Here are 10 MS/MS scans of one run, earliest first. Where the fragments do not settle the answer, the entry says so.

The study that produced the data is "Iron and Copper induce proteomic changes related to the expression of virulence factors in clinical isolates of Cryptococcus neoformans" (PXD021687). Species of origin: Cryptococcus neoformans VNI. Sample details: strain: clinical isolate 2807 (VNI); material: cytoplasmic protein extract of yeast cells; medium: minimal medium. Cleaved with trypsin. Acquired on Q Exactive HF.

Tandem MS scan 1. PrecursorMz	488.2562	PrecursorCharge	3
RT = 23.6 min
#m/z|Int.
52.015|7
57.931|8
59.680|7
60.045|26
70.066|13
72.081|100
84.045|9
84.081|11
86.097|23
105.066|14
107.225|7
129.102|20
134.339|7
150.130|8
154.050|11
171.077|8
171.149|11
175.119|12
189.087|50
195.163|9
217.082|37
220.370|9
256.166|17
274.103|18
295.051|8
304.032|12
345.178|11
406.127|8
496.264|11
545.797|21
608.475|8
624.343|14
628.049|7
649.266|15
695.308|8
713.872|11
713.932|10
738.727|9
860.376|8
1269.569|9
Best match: no peptide assigned
Measured neutral mass: 1461.747 Da

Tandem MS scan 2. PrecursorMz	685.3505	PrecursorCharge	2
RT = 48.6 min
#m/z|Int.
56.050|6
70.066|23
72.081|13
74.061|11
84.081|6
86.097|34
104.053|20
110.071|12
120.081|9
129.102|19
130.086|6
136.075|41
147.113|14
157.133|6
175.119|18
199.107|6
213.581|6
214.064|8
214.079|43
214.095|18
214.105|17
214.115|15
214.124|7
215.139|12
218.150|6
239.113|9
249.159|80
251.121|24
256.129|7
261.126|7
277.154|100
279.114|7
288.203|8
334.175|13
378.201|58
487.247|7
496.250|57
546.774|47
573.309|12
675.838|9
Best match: no peptide assigned
Measured neutral mass: 1368.686 Da

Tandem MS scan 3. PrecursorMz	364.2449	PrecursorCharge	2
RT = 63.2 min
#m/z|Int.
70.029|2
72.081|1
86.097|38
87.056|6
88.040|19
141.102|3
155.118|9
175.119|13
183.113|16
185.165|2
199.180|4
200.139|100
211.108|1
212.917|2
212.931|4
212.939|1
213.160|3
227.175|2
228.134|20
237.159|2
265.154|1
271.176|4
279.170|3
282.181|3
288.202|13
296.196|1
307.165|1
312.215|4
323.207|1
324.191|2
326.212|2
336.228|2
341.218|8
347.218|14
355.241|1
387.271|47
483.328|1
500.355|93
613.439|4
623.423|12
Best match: no peptide assigned
Measured neutral mass: 726.475 Da

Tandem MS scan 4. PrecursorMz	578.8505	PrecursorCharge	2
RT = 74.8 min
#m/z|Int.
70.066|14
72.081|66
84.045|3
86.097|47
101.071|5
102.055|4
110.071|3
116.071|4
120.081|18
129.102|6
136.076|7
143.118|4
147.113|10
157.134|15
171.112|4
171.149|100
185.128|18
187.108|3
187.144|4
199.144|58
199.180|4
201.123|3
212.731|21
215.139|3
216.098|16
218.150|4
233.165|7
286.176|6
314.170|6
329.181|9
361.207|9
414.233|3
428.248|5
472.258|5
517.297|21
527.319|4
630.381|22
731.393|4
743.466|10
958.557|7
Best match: unassigned
Measured neutral mass: 1155.686 Da

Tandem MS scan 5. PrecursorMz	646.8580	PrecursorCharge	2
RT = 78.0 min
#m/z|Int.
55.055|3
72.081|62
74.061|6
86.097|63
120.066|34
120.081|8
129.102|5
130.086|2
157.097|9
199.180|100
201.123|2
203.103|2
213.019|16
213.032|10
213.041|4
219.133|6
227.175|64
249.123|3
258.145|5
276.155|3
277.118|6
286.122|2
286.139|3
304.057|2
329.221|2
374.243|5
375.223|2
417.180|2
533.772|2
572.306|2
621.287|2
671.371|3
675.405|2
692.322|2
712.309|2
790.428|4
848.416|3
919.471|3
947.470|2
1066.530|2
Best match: none found
Measured neutral mass: 1291.701 Da

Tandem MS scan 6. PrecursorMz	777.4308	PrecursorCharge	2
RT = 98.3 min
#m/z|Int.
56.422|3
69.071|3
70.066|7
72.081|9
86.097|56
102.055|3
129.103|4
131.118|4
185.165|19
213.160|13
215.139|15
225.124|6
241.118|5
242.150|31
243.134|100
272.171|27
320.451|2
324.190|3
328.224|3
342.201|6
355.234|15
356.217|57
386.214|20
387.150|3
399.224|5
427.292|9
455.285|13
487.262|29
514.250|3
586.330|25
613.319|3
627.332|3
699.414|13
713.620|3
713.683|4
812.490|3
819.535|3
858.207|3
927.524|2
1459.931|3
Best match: no peptide assigned
Measured neutral mass: 1552.847 Da
Part of the spectrum fits: IQIVGDDLLVTNPR/2 at m/z 776.94, with 242.15 is b_2 | 272.17 is y_2 | 355.23 is b_3 | 386.21 is y_3 | 487.26 is y_4 | 586.33 is y_5 | 699.41 is y_6 | 927.52 is y_8

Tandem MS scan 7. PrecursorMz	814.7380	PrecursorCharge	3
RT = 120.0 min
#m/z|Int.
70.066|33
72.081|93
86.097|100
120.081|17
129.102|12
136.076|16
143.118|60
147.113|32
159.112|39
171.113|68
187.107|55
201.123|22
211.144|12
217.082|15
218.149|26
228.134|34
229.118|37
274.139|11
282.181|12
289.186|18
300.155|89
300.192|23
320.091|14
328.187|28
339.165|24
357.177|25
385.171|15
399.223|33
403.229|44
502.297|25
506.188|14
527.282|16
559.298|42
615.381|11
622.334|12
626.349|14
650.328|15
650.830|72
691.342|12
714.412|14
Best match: unidentified
Measured neutral mass: 2441.192 Da

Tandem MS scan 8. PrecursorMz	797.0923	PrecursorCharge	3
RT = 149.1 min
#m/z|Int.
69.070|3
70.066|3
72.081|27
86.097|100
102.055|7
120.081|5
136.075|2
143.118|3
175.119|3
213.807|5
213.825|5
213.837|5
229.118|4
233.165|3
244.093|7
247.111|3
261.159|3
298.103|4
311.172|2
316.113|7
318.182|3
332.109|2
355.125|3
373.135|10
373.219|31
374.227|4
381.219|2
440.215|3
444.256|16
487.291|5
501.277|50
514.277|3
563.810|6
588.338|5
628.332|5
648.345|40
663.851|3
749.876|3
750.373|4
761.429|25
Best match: no peptide assigned
Measured neutral mass: 2388.255 Da

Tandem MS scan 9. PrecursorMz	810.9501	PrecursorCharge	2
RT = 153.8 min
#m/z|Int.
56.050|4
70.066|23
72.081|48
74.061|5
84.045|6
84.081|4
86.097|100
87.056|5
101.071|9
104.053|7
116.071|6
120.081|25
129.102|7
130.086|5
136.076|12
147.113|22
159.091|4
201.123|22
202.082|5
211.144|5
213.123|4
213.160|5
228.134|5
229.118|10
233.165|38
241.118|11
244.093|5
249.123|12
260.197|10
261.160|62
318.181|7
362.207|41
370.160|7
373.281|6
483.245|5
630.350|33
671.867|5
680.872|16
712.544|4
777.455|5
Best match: none found
Measured neutral mass: 1619.886 Da

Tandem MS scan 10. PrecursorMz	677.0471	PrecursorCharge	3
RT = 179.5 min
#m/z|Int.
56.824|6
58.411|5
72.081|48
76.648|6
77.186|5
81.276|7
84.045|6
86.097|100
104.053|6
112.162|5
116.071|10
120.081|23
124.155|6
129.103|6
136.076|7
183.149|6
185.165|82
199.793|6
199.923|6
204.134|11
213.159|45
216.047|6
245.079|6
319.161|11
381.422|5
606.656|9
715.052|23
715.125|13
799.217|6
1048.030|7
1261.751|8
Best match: unknown
Measured neutral mass: 2028.119 Da